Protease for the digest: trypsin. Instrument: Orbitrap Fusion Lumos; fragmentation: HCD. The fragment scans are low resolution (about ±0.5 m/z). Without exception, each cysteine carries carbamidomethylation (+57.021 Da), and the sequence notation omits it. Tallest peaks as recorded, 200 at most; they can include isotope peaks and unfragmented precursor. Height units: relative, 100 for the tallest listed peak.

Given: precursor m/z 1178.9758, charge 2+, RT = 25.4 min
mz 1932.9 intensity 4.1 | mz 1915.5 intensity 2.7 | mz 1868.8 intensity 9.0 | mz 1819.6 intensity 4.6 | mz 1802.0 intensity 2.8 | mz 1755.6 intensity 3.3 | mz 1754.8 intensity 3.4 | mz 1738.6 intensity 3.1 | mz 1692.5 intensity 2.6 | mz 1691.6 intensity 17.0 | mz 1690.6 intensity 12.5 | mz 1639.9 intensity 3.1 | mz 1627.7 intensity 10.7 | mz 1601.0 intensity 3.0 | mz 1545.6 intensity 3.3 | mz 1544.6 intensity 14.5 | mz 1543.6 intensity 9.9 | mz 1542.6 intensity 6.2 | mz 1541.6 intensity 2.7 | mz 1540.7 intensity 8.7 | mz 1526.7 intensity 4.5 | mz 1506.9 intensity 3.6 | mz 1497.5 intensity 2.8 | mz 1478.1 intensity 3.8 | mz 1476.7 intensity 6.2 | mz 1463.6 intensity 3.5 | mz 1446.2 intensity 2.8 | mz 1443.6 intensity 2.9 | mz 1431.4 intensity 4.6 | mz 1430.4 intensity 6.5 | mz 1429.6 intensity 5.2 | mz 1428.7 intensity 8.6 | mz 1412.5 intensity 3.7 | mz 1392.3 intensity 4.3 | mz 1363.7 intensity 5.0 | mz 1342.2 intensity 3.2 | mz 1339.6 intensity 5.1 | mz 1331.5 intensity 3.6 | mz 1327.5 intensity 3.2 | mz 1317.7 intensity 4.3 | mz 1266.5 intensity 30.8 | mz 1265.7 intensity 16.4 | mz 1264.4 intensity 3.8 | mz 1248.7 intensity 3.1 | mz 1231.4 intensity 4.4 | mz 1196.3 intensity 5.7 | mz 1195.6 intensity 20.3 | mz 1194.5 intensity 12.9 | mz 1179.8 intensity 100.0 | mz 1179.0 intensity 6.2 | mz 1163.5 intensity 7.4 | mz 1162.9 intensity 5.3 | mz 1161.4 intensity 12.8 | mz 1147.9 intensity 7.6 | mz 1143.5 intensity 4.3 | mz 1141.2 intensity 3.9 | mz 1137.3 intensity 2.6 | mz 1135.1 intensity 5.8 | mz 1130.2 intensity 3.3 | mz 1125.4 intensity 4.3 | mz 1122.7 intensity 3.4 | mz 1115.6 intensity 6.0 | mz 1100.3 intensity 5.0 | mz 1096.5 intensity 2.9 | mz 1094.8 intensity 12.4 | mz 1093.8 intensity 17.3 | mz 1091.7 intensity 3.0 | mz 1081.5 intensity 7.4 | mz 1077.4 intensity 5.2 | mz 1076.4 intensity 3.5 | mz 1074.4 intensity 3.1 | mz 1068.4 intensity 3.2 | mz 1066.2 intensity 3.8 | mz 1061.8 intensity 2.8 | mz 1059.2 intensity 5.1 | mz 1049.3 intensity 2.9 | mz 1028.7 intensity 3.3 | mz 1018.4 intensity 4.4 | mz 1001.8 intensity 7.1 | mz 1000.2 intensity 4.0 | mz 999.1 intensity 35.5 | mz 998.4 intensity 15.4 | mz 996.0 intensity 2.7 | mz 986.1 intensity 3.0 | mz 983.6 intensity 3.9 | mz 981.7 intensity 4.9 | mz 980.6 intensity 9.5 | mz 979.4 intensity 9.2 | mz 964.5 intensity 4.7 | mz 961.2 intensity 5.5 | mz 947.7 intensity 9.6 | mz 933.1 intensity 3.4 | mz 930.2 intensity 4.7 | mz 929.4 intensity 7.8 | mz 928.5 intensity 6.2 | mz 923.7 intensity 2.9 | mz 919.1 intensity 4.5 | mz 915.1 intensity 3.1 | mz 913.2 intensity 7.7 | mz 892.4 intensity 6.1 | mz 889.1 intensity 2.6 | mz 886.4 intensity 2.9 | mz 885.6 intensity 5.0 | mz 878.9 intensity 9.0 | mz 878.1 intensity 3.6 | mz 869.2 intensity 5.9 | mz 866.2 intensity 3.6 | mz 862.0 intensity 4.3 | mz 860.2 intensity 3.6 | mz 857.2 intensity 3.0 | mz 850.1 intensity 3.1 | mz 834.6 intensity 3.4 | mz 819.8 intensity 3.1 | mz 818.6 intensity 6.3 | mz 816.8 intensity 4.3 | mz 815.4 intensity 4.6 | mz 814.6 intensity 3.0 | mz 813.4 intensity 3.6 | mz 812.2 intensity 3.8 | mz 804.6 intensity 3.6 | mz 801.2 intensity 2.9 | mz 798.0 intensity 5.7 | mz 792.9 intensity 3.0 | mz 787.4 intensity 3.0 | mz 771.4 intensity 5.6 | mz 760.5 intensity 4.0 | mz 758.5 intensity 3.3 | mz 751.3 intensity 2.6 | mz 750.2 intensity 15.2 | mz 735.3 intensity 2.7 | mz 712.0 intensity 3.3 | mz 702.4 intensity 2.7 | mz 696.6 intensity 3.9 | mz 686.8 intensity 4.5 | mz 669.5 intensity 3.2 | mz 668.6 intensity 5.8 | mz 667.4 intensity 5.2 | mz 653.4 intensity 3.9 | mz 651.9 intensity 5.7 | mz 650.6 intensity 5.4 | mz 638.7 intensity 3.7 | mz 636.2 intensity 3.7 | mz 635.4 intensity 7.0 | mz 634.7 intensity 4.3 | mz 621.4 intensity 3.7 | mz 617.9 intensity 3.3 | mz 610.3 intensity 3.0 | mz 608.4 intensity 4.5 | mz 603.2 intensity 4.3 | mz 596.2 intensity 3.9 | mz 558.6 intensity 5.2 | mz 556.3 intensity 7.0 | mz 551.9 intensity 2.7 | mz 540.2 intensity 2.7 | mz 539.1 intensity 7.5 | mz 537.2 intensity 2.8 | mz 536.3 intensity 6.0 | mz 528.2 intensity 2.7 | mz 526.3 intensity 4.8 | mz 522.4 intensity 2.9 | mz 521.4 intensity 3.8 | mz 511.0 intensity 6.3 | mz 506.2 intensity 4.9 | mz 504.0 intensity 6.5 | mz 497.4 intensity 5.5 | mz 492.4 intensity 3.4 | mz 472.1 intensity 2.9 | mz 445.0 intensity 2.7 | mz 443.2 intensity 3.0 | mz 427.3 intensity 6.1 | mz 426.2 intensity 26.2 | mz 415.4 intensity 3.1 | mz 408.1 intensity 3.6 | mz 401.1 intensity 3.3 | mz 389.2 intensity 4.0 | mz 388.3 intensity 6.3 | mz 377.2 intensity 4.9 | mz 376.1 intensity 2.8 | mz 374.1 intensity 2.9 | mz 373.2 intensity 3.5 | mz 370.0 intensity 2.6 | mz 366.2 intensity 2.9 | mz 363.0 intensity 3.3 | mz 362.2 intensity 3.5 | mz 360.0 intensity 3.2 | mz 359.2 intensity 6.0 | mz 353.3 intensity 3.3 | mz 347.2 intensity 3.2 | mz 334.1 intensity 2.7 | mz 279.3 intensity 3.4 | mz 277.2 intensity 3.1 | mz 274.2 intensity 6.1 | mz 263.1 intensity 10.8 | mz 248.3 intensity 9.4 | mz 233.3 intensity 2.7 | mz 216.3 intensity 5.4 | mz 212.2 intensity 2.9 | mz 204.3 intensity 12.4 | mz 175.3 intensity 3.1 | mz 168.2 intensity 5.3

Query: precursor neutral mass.
Taking the proton mass 1.00728 off the m/z and then multiplying by 2 gives 2355.937 Da.

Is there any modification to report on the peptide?
Yes. The peptide carries the following: oxidation on M3 and oxidation on M6.

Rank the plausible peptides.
{"YDM[+15.9949]LQM[+15.9949]DYATNTQDEEETK": 0.99}

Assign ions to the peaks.
248.3 y2; 279.3 b2; 377.2 y3; 408.1 b3-H2O; 426.2 b3; 427.3 b3+i; 506.2 y4; 539.1 b4; 540.2 b4+i; 635.4 y5; 636.2 y5+i; 667.4 b5; 750.2 y6; 751.3 y6+i; 929.4 b7; 979.4 y8; 1074.4 b8-H2O; 1093.8 y9; 1094.8 y9+i; 1163.5 b9; 1194.5 y10; 1264.4 b10; 1265.7 y11; 1428.7 y12; 1429.6 y12+i; 1543.6 y13; 1690.6 y14

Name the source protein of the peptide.
Poly [ADP-ribose] polymerase 2 (PARP2, Q9UGN5, Homo sapiens), residues 201 to 219.

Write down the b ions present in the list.
b2, b3, b4, b5, b7, b9 and b10.

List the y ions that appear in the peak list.
y2, y3, y4, y5, y6, y8, y9, y10, y11, y12, y13 and y14.

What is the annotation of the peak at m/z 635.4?
Ion y5 is the peak at m/z 635.4: the last 5 residues (EEETK), charge 1+.